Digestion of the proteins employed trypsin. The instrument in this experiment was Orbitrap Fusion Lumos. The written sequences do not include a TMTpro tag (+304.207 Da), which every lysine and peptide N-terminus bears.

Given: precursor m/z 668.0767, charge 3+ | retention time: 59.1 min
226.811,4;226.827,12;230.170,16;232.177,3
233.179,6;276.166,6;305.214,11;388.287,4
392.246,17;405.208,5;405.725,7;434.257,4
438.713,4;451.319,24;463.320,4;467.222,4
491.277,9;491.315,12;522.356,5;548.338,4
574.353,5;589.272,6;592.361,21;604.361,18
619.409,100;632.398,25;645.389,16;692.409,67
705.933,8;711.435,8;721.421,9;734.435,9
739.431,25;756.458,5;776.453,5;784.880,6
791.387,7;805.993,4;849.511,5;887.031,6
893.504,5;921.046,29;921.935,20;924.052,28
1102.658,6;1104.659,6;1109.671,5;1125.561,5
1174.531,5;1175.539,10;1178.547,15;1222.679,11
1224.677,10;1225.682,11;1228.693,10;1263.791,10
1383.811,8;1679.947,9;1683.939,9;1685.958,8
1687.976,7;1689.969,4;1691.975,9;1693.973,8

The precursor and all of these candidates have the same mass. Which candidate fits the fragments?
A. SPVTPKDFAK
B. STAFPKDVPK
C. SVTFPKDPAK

It's C: SVTFPKDPAK. Series b and y, matched ions: 5 for A, 4 for B and 16 for C.

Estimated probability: 99%
Matched peaks: 305.214 (whole tag), 392.246 (b1), 451.319 (y1), 463.320 (a2), 491.315 (b2), 522.356 (y2), 548.338 (int. KD), 574.353 (b3-H2O), 592.361 (b3), 619.409 (y3), 632.398 (y6²⁺), 645.389 (int. PKD), 692.409 (b7²⁺), 705.933 (y7²⁺), 711.435 (a4), 721.421 (b4-H2O), 734.435 (y4), 739.431 (b4), 756.458 (y8²⁺), 776.453 (b9²⁺), 805.993 (y9²⁺), 1263.791 (y6), 1383.811 (b7)